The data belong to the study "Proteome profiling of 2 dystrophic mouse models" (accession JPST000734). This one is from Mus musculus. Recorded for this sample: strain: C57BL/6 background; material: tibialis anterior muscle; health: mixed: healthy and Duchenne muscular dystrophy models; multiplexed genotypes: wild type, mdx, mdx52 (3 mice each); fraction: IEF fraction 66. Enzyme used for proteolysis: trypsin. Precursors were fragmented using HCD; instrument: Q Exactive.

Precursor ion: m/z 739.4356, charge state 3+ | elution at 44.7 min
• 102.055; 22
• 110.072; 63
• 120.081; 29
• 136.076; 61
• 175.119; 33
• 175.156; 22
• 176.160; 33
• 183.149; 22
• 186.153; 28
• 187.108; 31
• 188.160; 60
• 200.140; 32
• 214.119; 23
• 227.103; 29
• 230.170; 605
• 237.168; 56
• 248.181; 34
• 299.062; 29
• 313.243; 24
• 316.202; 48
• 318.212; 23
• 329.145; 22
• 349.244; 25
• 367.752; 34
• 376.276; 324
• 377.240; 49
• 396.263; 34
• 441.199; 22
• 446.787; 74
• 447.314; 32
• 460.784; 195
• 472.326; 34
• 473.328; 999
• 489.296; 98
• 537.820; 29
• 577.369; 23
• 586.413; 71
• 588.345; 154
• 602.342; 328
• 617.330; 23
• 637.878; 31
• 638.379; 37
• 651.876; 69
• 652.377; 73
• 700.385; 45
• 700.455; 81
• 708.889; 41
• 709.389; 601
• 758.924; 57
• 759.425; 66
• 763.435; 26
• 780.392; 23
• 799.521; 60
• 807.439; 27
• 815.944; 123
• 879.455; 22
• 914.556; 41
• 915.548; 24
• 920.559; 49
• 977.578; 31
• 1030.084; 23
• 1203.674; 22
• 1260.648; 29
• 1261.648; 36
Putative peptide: [TMT6plex]-FK[TMT6plex]GEGPEVDVNLPK[TMT6plex]
P(correct): 99%
Modified residues: a TMT 6/10/11-plex tag on the N-terminus, a TMT 6/10/11-plex tag on K2 and a TMT 6/10/11-plex tag on K14 | Theoretical neutral mass: 2215.2821 Da | Precursor mass error: +1.3 ppm | Intensity explained: 79% | Cleavages seen: 13 of 13 | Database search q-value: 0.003 | Measured neutral mass: 2215.285 Da | Termini: one end was not made by the enzyme
Labelled peaks: 376.28 is y_1; 473.33 is y_2; 237.17 is y_2^2; 586.41 is y_3; 700.46 is y_4; 799.52 is y_5; 914.56 is y_6; 377.24 is b_1; 367.75 is b_2^2; 396.26 is b_3^2; 920.56 is b_4; 460.78 is b_4^2; 977.58 is b_5; 489.30 is b_5^2; 537.82 is b_6^2; 1203.67 is b_7; 602.34 is b_7^2; 651.88 is b_8^2; 709.39 is b_9^2; 758.92 is b_10^2; 815.94 is b_11^2; 700.39 is b_9-H2O^2; 807.44 is b_11-NH3^2; 349.24 is a_1; 214.12 is internal-VN; 227.10 is internal-PE; 329.15 is internal-DVN; 441.20 is internal-PEVD; 102.06 is immonium E; 120.08 is immonium F; 230.17 is intact tag; 652.38 is b_8^2+i; 759.43 is b_10^2+i